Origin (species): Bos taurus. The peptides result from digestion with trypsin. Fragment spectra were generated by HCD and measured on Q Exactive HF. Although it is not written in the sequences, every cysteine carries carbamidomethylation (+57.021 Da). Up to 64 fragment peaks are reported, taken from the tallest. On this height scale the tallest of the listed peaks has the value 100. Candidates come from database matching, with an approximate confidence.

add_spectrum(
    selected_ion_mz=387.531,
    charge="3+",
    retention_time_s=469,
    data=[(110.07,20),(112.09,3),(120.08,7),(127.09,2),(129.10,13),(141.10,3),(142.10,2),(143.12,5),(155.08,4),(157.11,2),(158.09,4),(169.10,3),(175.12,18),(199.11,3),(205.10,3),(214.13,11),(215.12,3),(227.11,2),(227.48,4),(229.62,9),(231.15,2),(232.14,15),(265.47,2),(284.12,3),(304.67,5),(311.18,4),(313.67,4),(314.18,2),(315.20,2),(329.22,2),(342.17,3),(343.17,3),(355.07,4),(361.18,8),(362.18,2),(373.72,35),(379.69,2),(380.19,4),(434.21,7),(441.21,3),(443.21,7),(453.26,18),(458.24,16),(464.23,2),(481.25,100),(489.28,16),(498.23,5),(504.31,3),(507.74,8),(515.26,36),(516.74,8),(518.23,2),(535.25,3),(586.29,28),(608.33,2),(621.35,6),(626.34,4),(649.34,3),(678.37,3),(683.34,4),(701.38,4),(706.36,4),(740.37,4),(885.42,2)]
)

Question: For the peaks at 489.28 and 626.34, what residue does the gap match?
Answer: A gap of 137.06 fits histidine (H), residue mass 137.06.

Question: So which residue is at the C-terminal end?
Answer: That is arginine (R).

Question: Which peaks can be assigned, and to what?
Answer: 175.12: y1+, 232.14: y2+, 489.28: y5+, 626.34: y6+, 313.67: y6++, 885.42: y9+, 443.21: y9++, 516.74: y10++, 535.25: b5+, 157.11: y1-H2O+, 158.09: y1-NH3+, 214.13: y2-H2O+, 215.12: y2-NH3+, 314.18: y3-NH3+, 608.33: y6-H2O+, 304.67: y6-H2O++, 362.18: y7-H2O++, 434.21: y9-H2O++, 507.74: y10-H2O++, 518.23: b5-NH3+, 110.07: immonium H, 112.09: immonium R-NH3, 120.08: immonium F

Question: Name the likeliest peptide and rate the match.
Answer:
* KFGSDHTGVGR, confident

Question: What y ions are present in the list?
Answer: y1, y2, y5, y6, y9 and y10.

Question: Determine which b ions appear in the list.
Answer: b5.

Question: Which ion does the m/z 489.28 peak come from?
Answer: The ion y5+ gives the peak at m/z 489.28; it corresponds to the last 5 residues (TGVGR), charge 1+.